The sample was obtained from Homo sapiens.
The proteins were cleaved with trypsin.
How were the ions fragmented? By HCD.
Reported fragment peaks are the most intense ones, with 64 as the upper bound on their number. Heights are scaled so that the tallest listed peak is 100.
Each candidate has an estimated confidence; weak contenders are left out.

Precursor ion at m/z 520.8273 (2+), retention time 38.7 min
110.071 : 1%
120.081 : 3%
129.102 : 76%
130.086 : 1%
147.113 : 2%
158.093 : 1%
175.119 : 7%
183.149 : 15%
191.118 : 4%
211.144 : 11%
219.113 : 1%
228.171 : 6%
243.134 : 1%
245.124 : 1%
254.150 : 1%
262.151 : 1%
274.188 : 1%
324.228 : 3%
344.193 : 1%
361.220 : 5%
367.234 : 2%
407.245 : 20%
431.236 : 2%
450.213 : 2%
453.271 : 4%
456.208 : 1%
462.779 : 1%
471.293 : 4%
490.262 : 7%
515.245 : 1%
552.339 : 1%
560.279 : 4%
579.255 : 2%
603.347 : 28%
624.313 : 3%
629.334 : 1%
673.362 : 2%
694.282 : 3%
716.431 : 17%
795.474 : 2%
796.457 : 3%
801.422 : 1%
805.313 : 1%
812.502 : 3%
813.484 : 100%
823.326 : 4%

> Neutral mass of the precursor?
The expression (m/z − 1.00728) × 2 evaluates to 1039.640 Da.

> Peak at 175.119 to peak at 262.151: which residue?
The residue matching the gap of 87.032 is serine (S), residue mass 87.032.

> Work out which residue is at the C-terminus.
Residue: arginine (R).

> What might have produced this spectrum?
VKPLLQ[Deamidated]VSR (0.99)

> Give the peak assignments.
813.484 -> y7, 603.347 -> y5, 407.245 -> y7²⁺, 716.431 -> y6, 211.144 -> b2-NH3, 490.262 -> y4, 175.119 -> y1, 228.171 -> b2, 361.220 -> y3, 453.271 -> internal PLLQ[Deamidated], 471.293 -> y8²⁺, 324.228 -> internal PLL, 796.457 -> y7-NH3, 795.474 -> y7-H2O, 552.339 -> internal PLLQ[Deamidated]V, 158.093 -> y1-NH3, 245.124 -> y2-NH3, 262.151 -> y2, 243.134 -> internal LQ[Deamidated], 462.779 -> y8-NH3²⁺, 344.193 -> y3-NH3